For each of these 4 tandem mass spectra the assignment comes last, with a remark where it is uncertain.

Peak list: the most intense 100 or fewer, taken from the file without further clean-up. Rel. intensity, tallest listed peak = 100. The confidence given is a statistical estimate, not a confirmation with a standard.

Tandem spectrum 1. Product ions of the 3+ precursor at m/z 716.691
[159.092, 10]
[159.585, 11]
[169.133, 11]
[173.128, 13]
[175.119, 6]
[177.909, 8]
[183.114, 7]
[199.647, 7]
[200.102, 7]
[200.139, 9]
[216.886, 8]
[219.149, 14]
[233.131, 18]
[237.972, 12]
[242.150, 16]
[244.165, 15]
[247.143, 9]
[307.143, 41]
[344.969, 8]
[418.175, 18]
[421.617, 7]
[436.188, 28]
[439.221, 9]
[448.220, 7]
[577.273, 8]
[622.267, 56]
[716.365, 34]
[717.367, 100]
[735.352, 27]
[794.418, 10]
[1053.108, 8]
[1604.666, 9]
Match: IQNTHLSIYDNLLWEC[Carbamidomethyl]K at M+1
Posterior probability: 90%
Theoretical neutral mass: 2146.0517 Da; Cleavages seen: 6 of 16; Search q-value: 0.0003; From protein: Contactin-6 (CNTN6, Q9UQ52); Protein's organism: Homo sapiens
Ions assigned:
| m/z | ion |
|---|---|
| 159.09 | imm(W) |
| 242.15 | b2 |
| 307.14 | y2 |
| 418.18 | y3-H2O |
| 436.19 | y3 |
| 577.27 | b5-NH3 |
| 622.27 | y4 |
| 735.35 | y5 |
| 794.42 | b7 |

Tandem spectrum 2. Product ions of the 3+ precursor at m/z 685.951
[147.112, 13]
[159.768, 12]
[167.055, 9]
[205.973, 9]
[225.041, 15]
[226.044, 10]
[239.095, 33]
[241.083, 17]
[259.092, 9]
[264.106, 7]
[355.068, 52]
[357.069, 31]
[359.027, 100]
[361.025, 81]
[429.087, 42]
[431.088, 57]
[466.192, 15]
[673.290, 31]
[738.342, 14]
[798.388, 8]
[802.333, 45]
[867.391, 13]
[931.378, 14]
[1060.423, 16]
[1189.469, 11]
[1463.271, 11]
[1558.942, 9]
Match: [Carbamidomethyl]-SQREDEEEEEGENYQK
Posterior probability: 25%
Other candidates: SQRE[Carbamidomethyl]DEEEEEGENYQK 5%
The doubt is over which residue is modified.
Ions assigned under the best match:
| m/z | ion |
|---|---|
| 147.11 | y1 |
| 466.19 | b7^2 |
| 673.29 | b5 |
| 738.34 | y6 |
| 802.33 | b6 |
| 867.39 | y7 |
| 931.38 | b7 |
| 1060.42 | b8 |
| 1189.47 | b9 |

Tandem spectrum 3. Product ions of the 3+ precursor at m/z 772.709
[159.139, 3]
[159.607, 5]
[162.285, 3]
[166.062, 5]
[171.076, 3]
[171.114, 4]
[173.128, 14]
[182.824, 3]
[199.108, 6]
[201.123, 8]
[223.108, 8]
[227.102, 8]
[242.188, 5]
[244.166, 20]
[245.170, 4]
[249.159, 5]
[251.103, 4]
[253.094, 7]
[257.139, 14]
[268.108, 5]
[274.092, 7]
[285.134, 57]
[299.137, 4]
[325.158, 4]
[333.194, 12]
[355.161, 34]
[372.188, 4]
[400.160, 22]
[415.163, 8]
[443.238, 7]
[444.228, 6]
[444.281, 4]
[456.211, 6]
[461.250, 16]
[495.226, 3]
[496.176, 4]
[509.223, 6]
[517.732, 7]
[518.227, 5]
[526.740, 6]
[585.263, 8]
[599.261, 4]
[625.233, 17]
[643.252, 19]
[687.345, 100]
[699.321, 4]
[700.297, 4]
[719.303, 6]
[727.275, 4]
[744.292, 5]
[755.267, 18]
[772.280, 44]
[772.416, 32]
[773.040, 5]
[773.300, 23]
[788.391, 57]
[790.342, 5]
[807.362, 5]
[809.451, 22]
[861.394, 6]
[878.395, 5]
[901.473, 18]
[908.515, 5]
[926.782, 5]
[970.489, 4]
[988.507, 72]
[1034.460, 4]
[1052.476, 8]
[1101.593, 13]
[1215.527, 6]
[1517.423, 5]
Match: QSNN[Deamidated]KYAASSYLSLTPEQWK
Posterior probability: 50%
Other candidates: QSN[Deamidated]NKYAASSYLSLTPEQWK 45%
The doubt is over which residue is modified.
Ions assigned under the best match:
| m/z | ion |
|---|---|
| 171.11 | int TP-CO |
| 173.13 | int LS-CO |
| 199.11 | int TP |
| 201.12 | int LS |
| 223.11 | int SY-CO |
| 227.10 | int PE |
| 251.10 | int SY |
| 333.19 | y2 |
| 355.16 | int PEQ |
| 443.24 | y3-H2O |
| 444.23 | y3-NH3 |
| 456.21 | int TPEQ |
| 461.25 | y3 |
| 517.73 | b10-H2O^2 |
| 518.23 | b10-NH3^2 |
| 526.74 | b10^2 |
| 599.26 | b11-H2O^2 |
| 687.35 | y5 |
| 699.32 | b13-H2O^2 |
| 719.30 | b6-NH3 |
| 788.39 | y6 |
| 790.34 | b7-NH3 |
| 807.36 | b7 |
| 878.40 | b8 |
| 901.47 | y7 |
| 970.49 | y8-H2O |
| 988.51 | y8 |
| 1034.46 | b10-H2O |
| 1052.48 | b10 |
| 1101.59 | y9 |
| 1215.53 | b11 |

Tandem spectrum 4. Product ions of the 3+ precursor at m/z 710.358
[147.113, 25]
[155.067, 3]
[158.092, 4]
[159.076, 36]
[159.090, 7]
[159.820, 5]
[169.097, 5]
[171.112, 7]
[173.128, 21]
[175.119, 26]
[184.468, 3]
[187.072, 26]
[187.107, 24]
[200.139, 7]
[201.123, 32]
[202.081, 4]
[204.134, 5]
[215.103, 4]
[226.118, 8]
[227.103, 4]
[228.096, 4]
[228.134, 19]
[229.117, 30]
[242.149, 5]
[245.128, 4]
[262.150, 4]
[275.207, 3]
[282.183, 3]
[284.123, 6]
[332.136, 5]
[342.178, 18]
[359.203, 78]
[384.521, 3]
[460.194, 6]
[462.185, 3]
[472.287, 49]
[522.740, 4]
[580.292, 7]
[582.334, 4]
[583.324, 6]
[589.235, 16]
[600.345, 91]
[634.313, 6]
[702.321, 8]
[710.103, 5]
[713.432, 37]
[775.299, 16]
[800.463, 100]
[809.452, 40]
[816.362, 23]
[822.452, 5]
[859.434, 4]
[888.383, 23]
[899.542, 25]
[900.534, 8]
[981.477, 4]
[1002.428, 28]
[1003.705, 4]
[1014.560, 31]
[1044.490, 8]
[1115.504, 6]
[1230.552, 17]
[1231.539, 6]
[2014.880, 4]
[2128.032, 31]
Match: DAPD[Dehydrated]HQELNLDVSLQLPSR
Posterior probability: 55%
Other candidates: DAPDHQE[Dehydrated]LNLDVSLQLPSR 30%
The doubt is over which residue is modified.
From protein: Complement C3 (C3, P01024); Protein's organism: Homo sapiens
Ions assigned under the best match:
| m/z | ion |
|---|---|
| 158.09 | y1-NH3 |
| 159.08 | a2 |
| 169.10 | int AP |
| 173.13 | int SL-CO |
| 175.12 | y1 |
| 187.07 | b2 |
| 187.11 | int VS |
| 201.12 | int SL |
| 215.10 | int DV |
| 228.13 | y4-NH3^2 |
| 229.12 | int LD |
| 242.15 | int LQ |
| 245.13 | y2-NH3 |
| 262.15 | y2 |
| 284.12 | b3 |
| 332.14 | int PD[Dehydrated]H |
| 342.18 | y3-NH3 |
| 359.20 | y3 |
| 460.19 | int PD[Dehydrated]HQ |
| 472.29 | y4 |
| 582.33 | y5-H2O |
| 583.32 | y5-NH3 |
| 589.24 | int PD[Dehydrated]HQE |
| 600.35 | y5 |
| 702.32 | int PD[Dehydrated]HQEL |
| 713.43 | y6 |
| 775.30 | b7 |
| 800.46 | y7 |
| 888.38 | b8 |
| 899.54 | y8 |
| 1002.43 | b9 |
| 1014.56 | y9 |
| 1115.50 | b10 |
| 1230.55 | b11 |

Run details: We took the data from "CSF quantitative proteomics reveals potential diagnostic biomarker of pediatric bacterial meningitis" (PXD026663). The origin of the sample is Homo sapiens. Proteins were cut into peptides with trypsin. Acquisition was done on Q Exactive. Where isotope peaks gave a fragment's charge, it was converted to its singly charged m/z.